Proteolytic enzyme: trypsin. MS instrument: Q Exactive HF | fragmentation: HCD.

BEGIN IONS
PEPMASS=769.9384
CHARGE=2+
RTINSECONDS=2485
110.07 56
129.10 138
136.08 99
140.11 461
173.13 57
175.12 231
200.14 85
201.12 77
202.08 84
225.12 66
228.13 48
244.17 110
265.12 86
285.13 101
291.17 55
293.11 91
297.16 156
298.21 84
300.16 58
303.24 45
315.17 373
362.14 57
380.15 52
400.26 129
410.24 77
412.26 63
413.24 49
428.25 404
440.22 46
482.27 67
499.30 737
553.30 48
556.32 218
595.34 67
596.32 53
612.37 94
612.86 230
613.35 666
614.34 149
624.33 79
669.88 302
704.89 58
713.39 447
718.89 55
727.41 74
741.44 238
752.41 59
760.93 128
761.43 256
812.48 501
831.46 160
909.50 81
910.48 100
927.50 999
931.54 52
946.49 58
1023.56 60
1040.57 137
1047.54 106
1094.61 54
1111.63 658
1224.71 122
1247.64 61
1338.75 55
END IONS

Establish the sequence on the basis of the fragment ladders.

The precursor sits at m/z 769.9384 with charge 2+, so the neutral mass is 1537.862 Da.

Here is the y series, read from the C-terminus and starting from water plus a proton (19.018):
y1 175.12: +156.10 = R
y? 499.30: +324.18 = an unresolved gap
y? 613.35: +114.05 = N
y? 741.44: +128.09 = K
y? 812.48: +71.04 = A
y? 927.50: +115.02 = D
y? 1111.63: +184.13 = a gap that could be A + L/I
y? 1224.71: +113.08 = L/I
y? 1338.75: +114.04 = N
Beyond the last y ion, up to the whole peptide (MH+): 200.12 = a gap that could be L/I + S, or T + V

For the b series, read from the N-terminus and start from a proton (1.007):
b2 201.12: +200.11 = a gap that could be L/I + S, or T + V
b3 315.17: +114.05 = N
b4 428.25: +113.08 = L/I
b? 612.37: +184.12 = a gap that could be A + L/I
b? 727.41: +115.04 = D
b? 1040.57: +313.16 = an unresolved gap

From these steps alone: <200.11>NL<184.12>DAKN<324.18>R. Leu and Ile weigh the same, so both are written L.

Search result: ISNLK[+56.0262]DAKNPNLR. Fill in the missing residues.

200.11: IS, 200.116 by calculation
184.12: K[+56.0262], 184.121 by calculation
324.18: PNL, 324.180 by calculation
Its calculated mass is 1537.858 Da, and the precursor gives 1537.862.

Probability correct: 90%
Peaks accounted for: y8 = 927.50, y4 = 499.30, y5 = 613.35, y9 = 1111.63, y7 = 812.48, y12²⁺ = 713.39, b4 = 428.25, b3 = 315.17, y11²⁺ = 669.88, prec-NH3²⁺ = 761.43, y6 = 741.44, y1 = 175.12, y10²⁺ = 612.86, y9²⁺ = 556.32, b3-H2O = 297.16, b9 = 1040.57, a4 = 400.26, prec-H2O²⁺ = 760.93, y10 = 1224.71, y8-NH3 = 910.48, b5 = 612.37, int(AK) = 200.14, int(LK[+56.0262]) = 298.21, int(SN) = 202.08, b8-NH3 = 909.50, b4-H2O = 410.24, b2 = 201.12, b6 = 727.41, y4-NH3 = 482.27, b5-NH3 = 595.34, int(NLK[+56.0262]) = 412.26, y12-NH3²⁺ = 704.89, int(K[+56.0262]D) = 300.16, a2 = 173.13, y11 = 1338.75, y9-NH3 = 1094.61, y5-NH3 = 596.32, int(LK[+56.0262]D) = 413.24, int(NL) = 228.13